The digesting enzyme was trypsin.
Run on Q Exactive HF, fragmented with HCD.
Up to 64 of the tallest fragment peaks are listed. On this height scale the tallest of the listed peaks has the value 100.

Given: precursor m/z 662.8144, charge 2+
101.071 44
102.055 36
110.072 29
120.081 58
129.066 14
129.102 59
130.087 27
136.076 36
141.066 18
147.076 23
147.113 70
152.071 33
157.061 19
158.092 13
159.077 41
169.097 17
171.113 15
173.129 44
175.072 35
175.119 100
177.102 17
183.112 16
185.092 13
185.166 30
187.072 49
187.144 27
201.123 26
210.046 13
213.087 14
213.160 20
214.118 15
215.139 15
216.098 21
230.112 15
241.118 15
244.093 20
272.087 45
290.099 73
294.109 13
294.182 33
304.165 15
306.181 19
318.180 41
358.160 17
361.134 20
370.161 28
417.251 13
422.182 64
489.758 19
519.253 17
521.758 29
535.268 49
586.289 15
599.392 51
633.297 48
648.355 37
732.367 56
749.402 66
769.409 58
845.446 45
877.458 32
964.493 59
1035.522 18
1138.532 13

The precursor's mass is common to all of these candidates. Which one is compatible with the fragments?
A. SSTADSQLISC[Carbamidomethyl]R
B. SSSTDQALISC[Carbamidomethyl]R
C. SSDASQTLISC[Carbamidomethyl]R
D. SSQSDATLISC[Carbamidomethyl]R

C, SSDASQTLISC[Carbamidomethyl]R. For the b and y ions, the match counts are 5 for A, 5 for B, 11 for C and 6 for D.

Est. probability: 0.99
Ions assigned:
mz,ion
175.119,y1
422.182,y3
535.268,y4
648.355,y5
749.402,y6
877.458,y7
964.493,y8
1035.522,y9
175.072,b2
290.099,b3
361.134,b4
158.092,y1-NH3
732.367,y6-NH3
157.061,b2-H2O
272.087,b3-H2O
147.076,a2
101.071,immonium Q